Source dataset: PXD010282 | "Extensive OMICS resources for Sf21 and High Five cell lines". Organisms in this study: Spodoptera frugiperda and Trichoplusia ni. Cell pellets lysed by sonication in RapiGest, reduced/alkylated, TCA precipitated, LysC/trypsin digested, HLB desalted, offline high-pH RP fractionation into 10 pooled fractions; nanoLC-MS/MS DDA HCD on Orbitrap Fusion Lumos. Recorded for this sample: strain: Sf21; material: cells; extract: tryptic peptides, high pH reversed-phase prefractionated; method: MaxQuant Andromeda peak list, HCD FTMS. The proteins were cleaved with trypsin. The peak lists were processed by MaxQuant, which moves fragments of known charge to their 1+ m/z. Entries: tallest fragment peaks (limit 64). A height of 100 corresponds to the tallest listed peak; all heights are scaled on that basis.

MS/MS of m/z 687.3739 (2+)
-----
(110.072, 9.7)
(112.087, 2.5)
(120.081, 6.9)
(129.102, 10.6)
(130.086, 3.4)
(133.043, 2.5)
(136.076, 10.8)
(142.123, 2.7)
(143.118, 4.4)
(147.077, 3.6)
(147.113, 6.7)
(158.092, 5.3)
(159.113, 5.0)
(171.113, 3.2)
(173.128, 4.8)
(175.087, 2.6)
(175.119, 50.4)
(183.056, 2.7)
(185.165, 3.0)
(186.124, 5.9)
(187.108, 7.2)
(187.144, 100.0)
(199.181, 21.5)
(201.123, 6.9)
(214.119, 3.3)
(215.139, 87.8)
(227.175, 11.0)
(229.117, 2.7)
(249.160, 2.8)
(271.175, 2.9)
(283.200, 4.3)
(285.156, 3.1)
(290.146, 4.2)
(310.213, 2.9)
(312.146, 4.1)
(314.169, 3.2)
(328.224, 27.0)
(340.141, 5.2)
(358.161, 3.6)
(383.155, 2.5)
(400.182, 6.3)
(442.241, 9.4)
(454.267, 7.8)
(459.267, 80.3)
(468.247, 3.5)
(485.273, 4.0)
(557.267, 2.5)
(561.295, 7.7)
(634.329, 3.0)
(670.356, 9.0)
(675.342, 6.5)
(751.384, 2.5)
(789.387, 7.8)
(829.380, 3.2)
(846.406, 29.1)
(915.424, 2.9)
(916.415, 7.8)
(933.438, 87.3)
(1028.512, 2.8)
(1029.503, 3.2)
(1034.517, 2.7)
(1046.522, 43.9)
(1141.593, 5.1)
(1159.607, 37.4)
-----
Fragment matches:
m/z 175.12: y1 +R
m/z 290.15: y2 +D
m/z 561.30: y5 +TGI
m/z 675.34: y6 +N
m/z 789.39: y7 +N
m/z 846.41: y8 +G
m/z 933.44: y9 +S
m/z 1046.52: y10 +L
m/z 1159.61: y11 +L
m/z 215.14: b2 +TI
m/z 328.22: b3 +L
m/z 158.09: y1-NH3
m/z 442.24: y4-H2O
m/z 829.38: y8-NH3
m/z 915.42: y9-H2O
m/z 916.42: y9-NH3
m/z 1028.51: y10-H2O
m/z 1029.50: y10-NH3
m/z 1141.59: y11-H2O
m/z 310.21: b3-H2O
m/z 187.14: a2
m/z 143.12: int. GI-CO
m/z 171.11: int. GI
m/z 173.13: int. LS-CO
m/z 199.18: int. IL-CO
m/z 201.12: int. LS
m/z 227.18: int. IL
m/z 229.12: int. ID
m/z 112.09: imm. R-NH3
First choice: TILLSGNNTGIDR [firm]
PTMs: none | Chemical formula: C57H100N18O21 | Theoretical neutral mass: 1372.7310 Da | Error: +1.6 ppm | Intensity explained: 71% | Bonds covered: 9 of 12 | Protein: Anaphase-promoting complex subunit 5 (LOC118272985, A0A2H1VHZ5) | Location: 300-312 | Residues whose order the peaks leave open: T1-I2, T9-I11